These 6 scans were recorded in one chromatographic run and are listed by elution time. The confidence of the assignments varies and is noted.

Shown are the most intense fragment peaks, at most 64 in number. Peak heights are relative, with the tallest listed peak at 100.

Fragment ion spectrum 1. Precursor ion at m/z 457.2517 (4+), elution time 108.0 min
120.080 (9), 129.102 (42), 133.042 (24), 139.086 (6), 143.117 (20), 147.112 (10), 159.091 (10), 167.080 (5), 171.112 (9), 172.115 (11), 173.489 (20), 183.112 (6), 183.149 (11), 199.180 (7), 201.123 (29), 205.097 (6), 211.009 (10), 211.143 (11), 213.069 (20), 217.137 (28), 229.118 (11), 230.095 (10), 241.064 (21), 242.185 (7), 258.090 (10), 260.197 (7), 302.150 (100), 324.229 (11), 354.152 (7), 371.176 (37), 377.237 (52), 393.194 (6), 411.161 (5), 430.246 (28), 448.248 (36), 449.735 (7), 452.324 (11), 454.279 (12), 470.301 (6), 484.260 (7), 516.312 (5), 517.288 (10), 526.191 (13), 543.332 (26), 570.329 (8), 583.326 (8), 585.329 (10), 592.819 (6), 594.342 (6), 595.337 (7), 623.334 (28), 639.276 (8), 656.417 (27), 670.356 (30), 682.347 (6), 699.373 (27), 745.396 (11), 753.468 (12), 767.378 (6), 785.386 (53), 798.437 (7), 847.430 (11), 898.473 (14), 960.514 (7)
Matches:
1. DLKLNNVMLN[Deamidated]SEGHIK - 0.65
2. DLKLN[Deamidated]NVMLNSEGHIK - 0.10
3. other - 0.25
Neutral mass: 1824.978 Da
Peak annotations, assuming the first: 147.112 y1+, 260.197 y2+, 454.279 y4+, 583.326 y5+, 670.356 y6+, 785.386 y7+, 393.194 y7++, 898.473 y8+, 449.735 y8++, 229.118 b2+, 470.301 b4+, 129.102 y1-H2O+, 242.185 y2-H2O+, 767.378 y7-H2O+, 201.123 a2+

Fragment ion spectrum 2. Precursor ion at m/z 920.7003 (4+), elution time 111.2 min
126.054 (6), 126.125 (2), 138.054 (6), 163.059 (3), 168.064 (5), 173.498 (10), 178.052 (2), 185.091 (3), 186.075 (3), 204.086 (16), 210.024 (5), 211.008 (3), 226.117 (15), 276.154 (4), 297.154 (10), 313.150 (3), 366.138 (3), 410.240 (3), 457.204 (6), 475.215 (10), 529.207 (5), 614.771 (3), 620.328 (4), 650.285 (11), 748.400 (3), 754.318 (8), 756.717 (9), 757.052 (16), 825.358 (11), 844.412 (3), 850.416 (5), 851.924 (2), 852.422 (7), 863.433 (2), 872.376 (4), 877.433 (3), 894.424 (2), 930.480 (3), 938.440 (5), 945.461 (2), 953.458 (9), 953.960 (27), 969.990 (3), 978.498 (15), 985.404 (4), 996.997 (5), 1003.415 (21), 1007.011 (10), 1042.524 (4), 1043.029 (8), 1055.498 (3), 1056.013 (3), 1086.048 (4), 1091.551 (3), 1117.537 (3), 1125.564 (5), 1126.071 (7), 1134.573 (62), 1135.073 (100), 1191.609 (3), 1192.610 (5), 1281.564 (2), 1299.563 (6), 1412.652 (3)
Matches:
1. TGTSQPN[Deamidated]GQMPQAIPSAGPPLQEAQTQIETTKDEK - 0.85
2. other - 0.15
Precursor error: +1.0 ppm; Neutral mass: 3678.772 Da
Peak annotations: 276.154 y2+, 620.328 y5+, 850.416 y7+, 1091.551 y9+, 1192.610 y10+, 978.498 y17++, 1007.011 y18++, 1042.524 y19++, 1086.048 y20++, 1134.573 y21++, 756.717 y21+++, 475.215 b5+, 872.376 b9+, 1003.415 b10+, 1299.563 b13+, 1412.652 b14+, 969.990 y17-NH3++, 1125.564 y21-H2O++, 1126.071 y21-NH3++, 457.204 b5-H2O+, 985.404 b10-H2O+, 1281.564 b13-H2O+, 226.117 int. AGP, 297.154 int. PQA, 313.150 int. SQP, 410.240 int. PQAI, 529.207 int. PN[Deamidated]GQM, 757.052 y21+++ isotope, 1043.029 y19++ isotope, 1135.073 y21++ isotope

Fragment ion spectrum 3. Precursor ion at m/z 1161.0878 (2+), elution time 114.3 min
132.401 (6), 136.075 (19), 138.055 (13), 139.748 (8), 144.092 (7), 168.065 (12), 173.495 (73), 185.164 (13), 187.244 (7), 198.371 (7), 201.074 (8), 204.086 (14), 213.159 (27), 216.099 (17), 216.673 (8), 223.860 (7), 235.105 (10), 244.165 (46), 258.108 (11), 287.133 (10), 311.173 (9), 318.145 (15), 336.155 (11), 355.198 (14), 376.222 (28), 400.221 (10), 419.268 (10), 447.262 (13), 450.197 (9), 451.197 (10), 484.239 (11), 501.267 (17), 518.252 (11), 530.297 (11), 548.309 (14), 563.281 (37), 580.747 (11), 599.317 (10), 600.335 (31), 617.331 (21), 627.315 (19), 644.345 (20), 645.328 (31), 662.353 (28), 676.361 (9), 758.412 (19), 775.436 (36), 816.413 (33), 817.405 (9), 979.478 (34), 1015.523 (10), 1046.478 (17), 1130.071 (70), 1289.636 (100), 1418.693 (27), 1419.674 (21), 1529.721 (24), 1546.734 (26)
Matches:
1. LVYATNIQEPNVYSEVQEPK - 0.99
Precursor error: +1.0 ppm; Neutral mass: 2320.161 Da
Peak annotations: 244.165 y2+, 501.267 y4+, 600.335 y5+, 816.413 y7+, 979.478 y8+, 1289.636 y11+, 645.328 y11++, 1418.693 y12+, 1546.734 y13+, 213.159 b2+, 376.222 b3+, 447.262 b4+, 548.309 b5+, 662.353 b6+, 775.436 b7+, 355.198 y3-H2O+, 484.239 y4-NH3+, 1529.721 y13-NH3+, 1046.478 y18-NH3++, 530.297 b5-H2O+, 644.345 b6-H2O+, 758.412 b7-NH3+, 1015.523 b9-NH3+, 185.164 a2+, 419.268 a4+, 216.099 int. TN, 258.108 int. QE, 287.133 int. ATN, 311.173 int. PNV, 318.145 int. YAT-H2O, 336.155 int. YAT, 400.221 int. ATNI, 450.197 int. YATN, 136.075 imm Y

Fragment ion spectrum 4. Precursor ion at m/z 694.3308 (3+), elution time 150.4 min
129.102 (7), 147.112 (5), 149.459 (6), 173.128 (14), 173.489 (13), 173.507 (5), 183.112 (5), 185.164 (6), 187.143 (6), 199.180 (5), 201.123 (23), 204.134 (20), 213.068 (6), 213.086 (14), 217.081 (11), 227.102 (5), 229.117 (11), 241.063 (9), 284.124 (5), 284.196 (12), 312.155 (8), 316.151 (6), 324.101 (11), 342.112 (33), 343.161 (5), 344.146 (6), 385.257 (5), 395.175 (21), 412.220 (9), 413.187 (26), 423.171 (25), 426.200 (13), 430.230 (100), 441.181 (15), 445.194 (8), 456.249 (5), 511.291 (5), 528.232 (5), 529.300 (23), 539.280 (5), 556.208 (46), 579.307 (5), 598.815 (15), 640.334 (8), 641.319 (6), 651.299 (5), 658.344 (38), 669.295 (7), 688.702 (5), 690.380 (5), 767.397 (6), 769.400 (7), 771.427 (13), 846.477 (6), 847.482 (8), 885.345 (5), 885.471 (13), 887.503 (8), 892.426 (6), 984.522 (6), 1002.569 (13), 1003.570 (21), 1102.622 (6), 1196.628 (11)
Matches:
1. C[Pyro-carbamidomethyl]PTVDIDTPDVNIEVPEGK - 0.75
2. other - 0.25
Neutral mass: 2079.971 Da
Peak annotations: 147.112 y1+, 204.134 y2+, 430.230 y4+, 529.300 y5+, 658.344 y6+, 771.427 y7+, 885.471 y8+, 984.522 y9+, 1196.628 y11+, 598.815 y11++, 241.063 b2+, 342.112 b3+, 441.181 b4+, 556.208 b5+, 669.295 b6+, 129.102 y1-H2O+, 316.151 y3-NH3+, 412.220 y4-H2O+, 511.291 y5-H2O+, 640.334 y6-H2O+, 641.319 y6-NH3+, 324.101 b3-H2O+, 423.171 b4-H2O+, 213.068 a2+, 413.187 a4+, 173.128 int. TV-CO, 183.112 int. TV-H2O, 201.123 int. TV, 213.086 int. PD, 217.081 int. DT, 227.102 int. PE, 229.117 int. DI, 284.124 int. PEG, 312.155 int. PDV, 344.146 int. DID, 426.200 int. PDVN, 445.194 int. DIDT, 456.249 int. VNIE, 539.280 int. PDVNI

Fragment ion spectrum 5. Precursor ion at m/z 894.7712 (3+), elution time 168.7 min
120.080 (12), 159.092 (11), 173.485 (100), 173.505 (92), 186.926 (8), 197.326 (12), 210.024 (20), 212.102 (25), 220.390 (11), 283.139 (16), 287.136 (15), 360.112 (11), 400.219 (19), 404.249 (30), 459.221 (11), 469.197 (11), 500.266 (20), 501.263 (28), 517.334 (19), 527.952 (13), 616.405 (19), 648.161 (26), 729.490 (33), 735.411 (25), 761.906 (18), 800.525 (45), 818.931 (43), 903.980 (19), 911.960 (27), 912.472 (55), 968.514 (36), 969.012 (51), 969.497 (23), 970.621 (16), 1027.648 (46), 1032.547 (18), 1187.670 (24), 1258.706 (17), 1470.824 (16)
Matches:
1. GTQLM[Oxidation]N[Deamidated]GTSMSSPNAC[Carbamidomethyl]GGIALVLSGLK selected as M+1 - 0.90
Neutral mass: 2681.292 Da (M+1 peak)
Peak annotations: 404.249 y4+, 517.334 y5+, 616.405 y6+, 729.490 y7+, 800.525 y8+, 970.621 y10+, 1027.648 y11+, 1187.670 y12+, 1258.706 y13+, 735.411 y15++, 287.136 b3+, 400.219 b4+, 283.139 int. PNA

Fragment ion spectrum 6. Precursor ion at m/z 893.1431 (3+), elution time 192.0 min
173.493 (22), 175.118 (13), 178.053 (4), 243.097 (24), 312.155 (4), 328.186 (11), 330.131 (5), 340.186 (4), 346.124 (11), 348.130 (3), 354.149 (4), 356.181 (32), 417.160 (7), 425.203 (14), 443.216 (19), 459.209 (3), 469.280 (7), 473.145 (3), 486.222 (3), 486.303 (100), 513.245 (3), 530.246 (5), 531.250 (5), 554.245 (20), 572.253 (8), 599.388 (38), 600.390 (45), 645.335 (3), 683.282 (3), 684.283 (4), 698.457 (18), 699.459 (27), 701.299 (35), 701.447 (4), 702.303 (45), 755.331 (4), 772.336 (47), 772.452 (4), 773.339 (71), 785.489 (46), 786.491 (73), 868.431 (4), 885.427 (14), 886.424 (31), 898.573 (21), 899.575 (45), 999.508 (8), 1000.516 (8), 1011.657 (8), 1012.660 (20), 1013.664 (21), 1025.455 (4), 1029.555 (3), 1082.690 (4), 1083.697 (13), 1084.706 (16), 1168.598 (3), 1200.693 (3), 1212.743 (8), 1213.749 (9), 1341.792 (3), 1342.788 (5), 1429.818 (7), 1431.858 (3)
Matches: no confident match
Neutral mass: 2676.407 Da

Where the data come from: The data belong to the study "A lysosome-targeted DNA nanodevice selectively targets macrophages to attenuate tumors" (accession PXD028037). This one is from Mus musculus. Cells lysed in 4% sodium deoxycholate, reduced with DTT, alkylated with iodoacetamide, trypsin digested overnight, SDC removed by TFA precipitation, desalted on Oasis HLB µElution plate; LC-MS/MS on Orbitrap Fusion Lumos. enzyme=trypsin. Acquisition: HCD on Orbitrap Fusion Lumos.